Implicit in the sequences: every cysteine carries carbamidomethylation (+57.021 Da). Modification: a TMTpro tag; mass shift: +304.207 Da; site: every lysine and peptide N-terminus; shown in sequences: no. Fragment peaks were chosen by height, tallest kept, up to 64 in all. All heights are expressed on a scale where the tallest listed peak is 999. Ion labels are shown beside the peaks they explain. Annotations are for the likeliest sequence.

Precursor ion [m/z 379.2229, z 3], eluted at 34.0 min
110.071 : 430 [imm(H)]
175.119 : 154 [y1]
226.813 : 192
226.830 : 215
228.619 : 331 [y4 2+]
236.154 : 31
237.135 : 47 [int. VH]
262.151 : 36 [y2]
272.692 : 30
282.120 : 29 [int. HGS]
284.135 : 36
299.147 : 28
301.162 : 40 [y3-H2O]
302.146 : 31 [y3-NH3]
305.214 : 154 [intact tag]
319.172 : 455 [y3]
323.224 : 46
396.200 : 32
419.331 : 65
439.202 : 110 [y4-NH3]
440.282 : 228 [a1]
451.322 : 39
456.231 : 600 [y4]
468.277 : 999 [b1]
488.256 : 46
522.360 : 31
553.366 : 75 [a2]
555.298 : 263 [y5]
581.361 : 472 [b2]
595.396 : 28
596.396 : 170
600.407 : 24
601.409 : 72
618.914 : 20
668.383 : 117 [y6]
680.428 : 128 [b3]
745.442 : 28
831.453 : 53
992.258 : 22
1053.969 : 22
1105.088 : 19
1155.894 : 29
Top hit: YIVHGSR
Conf.: firm
PTMs: only the fixed ones
Monoisotopic mass: 1134.6470 Da
Precursor error: -0.1 ppm
Intensity explained: 79%
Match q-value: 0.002
Observed mass: 1134.647 Da
Residues the ladder does not order: none

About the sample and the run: Proteins were digested with trypsin. Which instrument? Orbitrap Fusion Lumos.